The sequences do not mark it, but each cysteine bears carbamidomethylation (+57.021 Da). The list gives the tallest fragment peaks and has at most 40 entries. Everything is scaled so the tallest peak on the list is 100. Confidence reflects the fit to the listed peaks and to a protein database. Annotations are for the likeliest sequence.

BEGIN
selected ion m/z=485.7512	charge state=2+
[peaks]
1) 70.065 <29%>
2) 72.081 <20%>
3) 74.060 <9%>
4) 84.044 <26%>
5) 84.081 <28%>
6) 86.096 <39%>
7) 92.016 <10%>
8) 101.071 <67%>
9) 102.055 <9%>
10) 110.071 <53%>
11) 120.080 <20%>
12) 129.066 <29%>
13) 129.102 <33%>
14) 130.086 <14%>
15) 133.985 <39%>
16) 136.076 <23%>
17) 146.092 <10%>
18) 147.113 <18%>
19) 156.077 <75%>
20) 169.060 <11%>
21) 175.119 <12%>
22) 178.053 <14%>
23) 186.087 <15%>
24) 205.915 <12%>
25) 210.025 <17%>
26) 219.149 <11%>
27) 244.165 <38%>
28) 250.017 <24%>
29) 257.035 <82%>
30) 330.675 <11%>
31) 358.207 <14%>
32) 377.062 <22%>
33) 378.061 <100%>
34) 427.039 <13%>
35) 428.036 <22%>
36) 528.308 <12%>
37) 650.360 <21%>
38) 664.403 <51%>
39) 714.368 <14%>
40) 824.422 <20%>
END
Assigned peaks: imm(P) 70.07 | imm(E-H2O) 84.04 | imm(K-NH3) 84.08 | imm(L/I) 86.10 | a2 101.07 | imm(E) 102.06 | b2 129.07 | y1-H2O 129.10 | y1-NH3 130.09 | y1 147.11 | y2 244.17 | y3 358.21 | y5 528.31 | y8-H2O 824.42
Sequence: AGQGEGLNPK
Estimated confidence: 98%
PTMs: none
Chemical formula: C40H67N13O15
Monoisotopic mass: 969.4880 Da
Intensity explained: 35%
Bonds covered: 5 of 9
Residues whose order the peaks leave open: A1-G2, Q3-E5, G6-L7

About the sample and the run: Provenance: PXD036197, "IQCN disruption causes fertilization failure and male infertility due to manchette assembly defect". Biological source: Mus musculus. Recorded for this sample: strain: C57BL/6J; material: testis; time: 8 weeks of age; extract: calmodulin immunoprecipitation eluate. The peptides result from digestion with trypsin. Acquisition was done on Q Exactive HF. Fragment m/z values are singly charged equivalents where a charge could be assigned, and as recorded otherwise.